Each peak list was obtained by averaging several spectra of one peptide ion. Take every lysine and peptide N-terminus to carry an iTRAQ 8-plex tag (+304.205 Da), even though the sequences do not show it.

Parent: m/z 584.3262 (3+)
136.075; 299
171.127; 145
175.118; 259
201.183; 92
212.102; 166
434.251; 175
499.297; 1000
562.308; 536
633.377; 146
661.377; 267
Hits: {"EAGVILSYDPNLR": "high"}
PTMs: only the fixed ones
Chemical formula: C71[13C]7H127N20[15N]O24
Calculated monoisotopic mass: 1749.9568 Da
Bond coverage: 5 of 12
From protein: Probable fructokinase-6, chloroplastic (At1g66430, Q9C524)
Identified fragments: 175.118 = y1+; 499.297 = y4+; 434.251 = b1+; 562.308 = b3+; 661.377 = b4+; 633.377 = a4+; 212.102 = int. PN; 136.075 = immonium Y

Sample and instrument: The analysed material came from Arabidopsis thaliana. The method of fragmentation was HCD.